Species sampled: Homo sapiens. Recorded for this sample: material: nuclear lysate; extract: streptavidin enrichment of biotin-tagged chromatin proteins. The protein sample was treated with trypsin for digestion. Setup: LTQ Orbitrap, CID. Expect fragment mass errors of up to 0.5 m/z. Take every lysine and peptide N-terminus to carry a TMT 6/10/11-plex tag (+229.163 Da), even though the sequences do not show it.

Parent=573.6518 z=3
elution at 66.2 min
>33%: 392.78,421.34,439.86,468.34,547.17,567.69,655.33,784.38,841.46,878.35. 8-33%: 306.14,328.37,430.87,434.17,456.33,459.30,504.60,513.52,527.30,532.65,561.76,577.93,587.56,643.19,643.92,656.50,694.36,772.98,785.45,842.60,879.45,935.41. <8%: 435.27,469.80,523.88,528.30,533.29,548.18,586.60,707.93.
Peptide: LIAQEGPSFLQMR
Assignment confidence: 99%
Competing matches: none close
PTMs: only the fixed ones
Formula: C74[13C]4H128N19[15N]O21S
Mass error: -3.0 ppm
Bond coverage: 11 of 12
From protein: Zinc finger protein Rlf (RLF, Q13129)
Organism: Homo sapiens
Measured neutral mass: 1717.934 Da
Stretches of unproven order: L1-I2
Labelled peaks: 306.14 (y2); 392.78 (b5^2); 421.34 (b6^2); 430.87 (y7-18^2); 434.17 (y3); 435.27 (y3 13C); 439.86 (y7^2); 456.33 (b2); 459.30 (y8-18^2); 468.34 (y8^2); 469.80 (b7^2); 513.52 (b8^2); 523.88 (y9-18^2); 527.30 (b3); 528.30 (b3 13C); 532.65 (y9^2); 547.17 (y4); 548.18 (y4 13C); 567.69 (parent-18^3); 577.93 (b9-18^2); 643.19 (b10^2); 655.33 (b4); 656.50 (b4 13C); 694.36 (y5); 772.98 (b12^2); 784.38 (b5); 785.45 (b5 13C); 841.46 (b6); 842.60 (b6 13C); 878.35 (y7); 879.45 (y7 13C); 935.41 (y8)